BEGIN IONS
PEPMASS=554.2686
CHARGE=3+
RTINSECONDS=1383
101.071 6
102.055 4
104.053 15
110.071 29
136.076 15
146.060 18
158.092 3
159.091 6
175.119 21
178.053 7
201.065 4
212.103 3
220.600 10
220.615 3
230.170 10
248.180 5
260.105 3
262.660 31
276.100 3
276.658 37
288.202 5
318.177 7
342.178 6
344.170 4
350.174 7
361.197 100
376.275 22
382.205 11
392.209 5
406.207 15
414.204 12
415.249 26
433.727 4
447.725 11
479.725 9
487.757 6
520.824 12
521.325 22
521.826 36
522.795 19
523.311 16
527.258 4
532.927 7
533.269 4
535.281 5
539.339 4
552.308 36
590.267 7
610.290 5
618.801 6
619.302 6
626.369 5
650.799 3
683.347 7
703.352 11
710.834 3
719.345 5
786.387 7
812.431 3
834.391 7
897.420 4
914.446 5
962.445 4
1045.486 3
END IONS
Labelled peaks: 175.119 [y1], 361.197 [y2], 590.267 [y4], 703.352 [y5], 834.391 [y6], 962.445 [y7], 415.249 [b2], 552.308 [b3], 276.658 [b3^2+], 350.174 [b4^2+], 414.204 [b5^2+], 479.725 [b6^2+], 650.799 [b9^2+], 158.092 [y1-NH3], 344.170 [y2-NH3], 1045.486 [y8-CH4SO], 535.281 [b3-NH3], 527.258 [b7-H2O^2+], 260.105 [internal QM], 276.100 [internal M(+15.99)Q], 101.071 [Imm-Q], 104.053 [Imm-M], 110.071 [Imm-H], 159.091 [Imm-W], 230.170 [intact tag]
Proposed peptides:
1) (+229.16)-ANHM(+15.99)QMLNDWR: 0.65
2) (+229.16)-ANHMQM(+15.99)LNDWR: 0.30
Localization is not certain.
Measured neutral mass: 1659.784 Da

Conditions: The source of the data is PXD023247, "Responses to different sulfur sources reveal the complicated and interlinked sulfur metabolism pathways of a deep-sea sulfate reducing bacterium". Species sampled: Oceanidesulfovibrio marinus. Conditions of this sample: run type: fraction series; strain: CS1; material: cells. Protease for the digest: trypsin. Measured on Q Exactive Plus (HCD).